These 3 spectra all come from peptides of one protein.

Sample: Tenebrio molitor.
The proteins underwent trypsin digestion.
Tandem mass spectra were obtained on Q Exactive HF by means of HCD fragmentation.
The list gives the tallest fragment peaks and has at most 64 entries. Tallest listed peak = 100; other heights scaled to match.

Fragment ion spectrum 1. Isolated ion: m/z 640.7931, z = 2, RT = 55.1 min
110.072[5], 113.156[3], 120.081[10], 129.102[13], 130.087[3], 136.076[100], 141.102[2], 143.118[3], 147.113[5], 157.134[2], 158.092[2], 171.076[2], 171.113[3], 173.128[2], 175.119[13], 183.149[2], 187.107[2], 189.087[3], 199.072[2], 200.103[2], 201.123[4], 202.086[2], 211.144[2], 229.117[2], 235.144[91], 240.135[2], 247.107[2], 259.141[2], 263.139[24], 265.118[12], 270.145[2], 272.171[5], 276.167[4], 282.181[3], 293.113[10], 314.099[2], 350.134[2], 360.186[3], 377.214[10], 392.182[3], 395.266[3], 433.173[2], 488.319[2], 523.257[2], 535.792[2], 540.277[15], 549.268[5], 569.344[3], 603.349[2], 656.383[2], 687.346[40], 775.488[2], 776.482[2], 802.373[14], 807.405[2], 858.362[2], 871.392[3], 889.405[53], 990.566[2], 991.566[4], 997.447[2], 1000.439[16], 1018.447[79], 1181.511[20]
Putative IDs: {"VYESDFYTTR": "very high"}
What each peak is: 120.081 [imm(F)], 136.076 [imm(Y)], 158.092 [y1-NH3], 175.119 [y1], 235.144 [a2], 247.107 [int YT-H2O], 259.141 [y2-NH3], 263.139 [b2], 265.118 [int YT], 276.167 [y2], 293.113 [int YE], 350.134 [int SDF], 360.186 [y3-NH3], 377.214 [y3], 392.182 [b3], 523.257 [y4-NH3], 540.277 [y4], 687.346 [y5], 802.373 [y6], 871.392 [y7-H2O], 889.405 [y7], 1000.439 [y8-H2O], 1018.447 [y8], 1181.511 [y9]

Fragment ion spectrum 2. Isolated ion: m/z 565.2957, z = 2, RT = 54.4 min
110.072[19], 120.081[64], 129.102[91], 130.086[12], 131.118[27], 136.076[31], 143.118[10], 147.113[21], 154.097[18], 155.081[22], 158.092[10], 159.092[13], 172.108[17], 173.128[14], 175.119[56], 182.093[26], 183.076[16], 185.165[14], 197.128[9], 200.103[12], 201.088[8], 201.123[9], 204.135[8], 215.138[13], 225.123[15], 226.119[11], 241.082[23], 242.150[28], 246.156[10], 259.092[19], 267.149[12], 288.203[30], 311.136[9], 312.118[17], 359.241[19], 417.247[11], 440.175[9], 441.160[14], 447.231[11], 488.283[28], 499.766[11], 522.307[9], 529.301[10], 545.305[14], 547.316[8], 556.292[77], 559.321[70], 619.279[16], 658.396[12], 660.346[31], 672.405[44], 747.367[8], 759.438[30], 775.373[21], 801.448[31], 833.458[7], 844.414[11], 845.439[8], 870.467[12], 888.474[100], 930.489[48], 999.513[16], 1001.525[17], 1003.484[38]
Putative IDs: {"QAEELAELAR": "very high"}
What each peak is: 158.092 [y1-NH3], 172.108 [a2], 175.119 [y1], 182.093 [b2-H2O], 183.076 [b2-NH3], 200.103 [b2], 246.156 [y2], 311.136 [b3-H2O], 312.118 [b3-NH3], 359.241 [y3], 440.175 [b4-H2O], 441.160 [b4-NH3], 488.283 [y4], 556.292 [precursor-H2O++], 559.321 [y5], 672.405 [y6], 801.448 [y7], 930.489 [y8], 1001.525 [y9]
Probably co-isolated: LQETLQELR, charge 2, m/z 565.31; its peaks: 242.150 [b2], 288.203 [y2], 417.247 [y3], 545.305 [y4], 759.438 [y6], 888.474 [y7]

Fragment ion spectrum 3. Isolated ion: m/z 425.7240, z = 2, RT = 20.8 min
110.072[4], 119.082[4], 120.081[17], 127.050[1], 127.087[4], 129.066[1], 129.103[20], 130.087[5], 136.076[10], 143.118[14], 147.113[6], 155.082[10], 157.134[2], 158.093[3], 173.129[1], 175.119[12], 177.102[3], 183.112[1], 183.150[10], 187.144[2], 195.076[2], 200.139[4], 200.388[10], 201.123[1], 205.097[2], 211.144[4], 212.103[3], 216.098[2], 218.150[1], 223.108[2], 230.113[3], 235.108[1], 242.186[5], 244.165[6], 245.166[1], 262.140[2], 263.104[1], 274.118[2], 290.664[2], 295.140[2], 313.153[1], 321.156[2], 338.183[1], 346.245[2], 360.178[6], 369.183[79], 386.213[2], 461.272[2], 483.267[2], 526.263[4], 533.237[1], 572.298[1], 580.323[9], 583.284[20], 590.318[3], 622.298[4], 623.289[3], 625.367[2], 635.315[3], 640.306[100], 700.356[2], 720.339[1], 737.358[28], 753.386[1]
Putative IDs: {"LPGGTSYR": "very high"}
What each peak is: 127.087 [int PG-CO], 136.076 [imm(Y)], 155.082 [int PG], 158.093 [y1-NH3], 175.119 [y1], 183.150 [a2], 211.144 [b2], 212.103 [int PGG], 216.098 [int GGT], 313.153 [int PGGT], 321.156 [y2-NH3], 338.183 [y2], 360.178 [y7-H2O++], 369.183 [y7++], 526.263 [y4], 583.284 [y5], 622.298 [y6-H2O], 640.306 [y6], 720.339 [y7-NH3], 737.358 [y7]

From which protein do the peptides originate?
Uncharacterized protein (GEV33_007844, A0A8J6HA49).

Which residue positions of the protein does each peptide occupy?
VYESDFYTTR (2-11), LPGGTSYR (232-239), QAEELAELAR (478-487).

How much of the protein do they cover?
28 of 626 amino acid residues (4%).